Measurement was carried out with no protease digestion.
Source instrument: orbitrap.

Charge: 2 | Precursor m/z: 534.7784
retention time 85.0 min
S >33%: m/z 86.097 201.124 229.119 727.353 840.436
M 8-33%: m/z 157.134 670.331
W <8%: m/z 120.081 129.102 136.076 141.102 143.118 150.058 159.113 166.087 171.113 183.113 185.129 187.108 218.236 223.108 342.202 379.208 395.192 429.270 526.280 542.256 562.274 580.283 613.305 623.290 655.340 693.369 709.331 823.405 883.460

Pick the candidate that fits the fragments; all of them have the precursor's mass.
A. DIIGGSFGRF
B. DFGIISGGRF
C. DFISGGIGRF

Which one? A, DIIGGSFGRF. Matched b and y ions per candidate: 9 for A, 2 for B and 3 for C.

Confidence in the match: 99%
Annotation: 86.097 immonium L/I, 120.081 immonium F, 143.118 int(IG-CO), 166.087 y(1)+, 171.113 int(IG), 201.124 a(2)+, 229.119 b(2)+, 342.202 b(3)+, 379.208 y(3)+, 526.280 y(4)+, 613.305 y(5)+, 670.331 y(6)+, 727.353 y(7)+, 823.405 y(8)-NH3+, 840.436 y(8)+